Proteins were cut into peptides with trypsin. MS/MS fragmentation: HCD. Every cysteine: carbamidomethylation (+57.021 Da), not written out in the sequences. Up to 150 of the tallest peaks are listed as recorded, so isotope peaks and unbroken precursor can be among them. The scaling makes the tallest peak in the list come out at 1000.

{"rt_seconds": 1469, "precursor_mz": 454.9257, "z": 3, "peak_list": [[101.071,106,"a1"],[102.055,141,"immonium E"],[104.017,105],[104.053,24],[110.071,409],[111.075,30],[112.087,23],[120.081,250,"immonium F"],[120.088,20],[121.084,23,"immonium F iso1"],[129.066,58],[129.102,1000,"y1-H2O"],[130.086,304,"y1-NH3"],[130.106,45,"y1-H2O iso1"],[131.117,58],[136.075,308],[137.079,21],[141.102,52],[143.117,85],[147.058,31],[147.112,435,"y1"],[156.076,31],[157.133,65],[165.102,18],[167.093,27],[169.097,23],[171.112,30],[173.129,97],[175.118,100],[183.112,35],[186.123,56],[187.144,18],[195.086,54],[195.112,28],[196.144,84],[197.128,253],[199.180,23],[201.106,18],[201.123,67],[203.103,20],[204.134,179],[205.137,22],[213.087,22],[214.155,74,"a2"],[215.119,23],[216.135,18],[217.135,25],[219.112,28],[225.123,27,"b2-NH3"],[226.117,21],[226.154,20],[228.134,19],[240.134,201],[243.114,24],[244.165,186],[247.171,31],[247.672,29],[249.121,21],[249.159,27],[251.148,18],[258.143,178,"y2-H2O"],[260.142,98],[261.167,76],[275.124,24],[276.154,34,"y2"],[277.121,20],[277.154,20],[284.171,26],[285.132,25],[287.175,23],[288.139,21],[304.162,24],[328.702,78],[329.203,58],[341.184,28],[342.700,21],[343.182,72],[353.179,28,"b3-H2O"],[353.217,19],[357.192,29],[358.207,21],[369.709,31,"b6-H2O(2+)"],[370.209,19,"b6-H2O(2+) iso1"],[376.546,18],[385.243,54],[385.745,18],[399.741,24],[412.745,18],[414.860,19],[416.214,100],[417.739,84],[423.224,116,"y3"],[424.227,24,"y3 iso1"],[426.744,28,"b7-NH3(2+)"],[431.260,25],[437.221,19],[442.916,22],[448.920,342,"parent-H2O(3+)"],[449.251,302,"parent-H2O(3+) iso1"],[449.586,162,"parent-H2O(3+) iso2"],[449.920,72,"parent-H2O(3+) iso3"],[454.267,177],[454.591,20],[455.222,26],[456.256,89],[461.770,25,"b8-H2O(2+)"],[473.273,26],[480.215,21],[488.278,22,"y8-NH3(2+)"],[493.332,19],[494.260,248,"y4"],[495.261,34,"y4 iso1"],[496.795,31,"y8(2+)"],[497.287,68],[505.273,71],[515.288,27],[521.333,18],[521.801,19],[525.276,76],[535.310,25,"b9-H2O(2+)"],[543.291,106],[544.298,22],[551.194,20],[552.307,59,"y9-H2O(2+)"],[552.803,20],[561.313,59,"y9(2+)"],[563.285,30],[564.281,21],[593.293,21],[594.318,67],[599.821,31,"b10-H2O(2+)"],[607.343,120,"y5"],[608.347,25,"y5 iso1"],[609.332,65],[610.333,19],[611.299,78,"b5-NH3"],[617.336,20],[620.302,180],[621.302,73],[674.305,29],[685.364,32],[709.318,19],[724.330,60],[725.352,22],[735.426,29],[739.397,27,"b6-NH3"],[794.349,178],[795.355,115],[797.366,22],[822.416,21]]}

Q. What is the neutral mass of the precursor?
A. 1361.755 Da, calculated as (m/z − 1.00728) × 3.

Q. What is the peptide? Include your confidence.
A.
  QLEKEKLAFEK: 0.99

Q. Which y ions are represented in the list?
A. y1, y2, y3, y4, y5, y8 and y9.

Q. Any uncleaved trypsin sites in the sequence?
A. Count: 2. Location: after K4 and K6.

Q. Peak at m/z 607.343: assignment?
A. m/z 607.343, ion y5, the last 5 residues (LAFEK), charge 1+.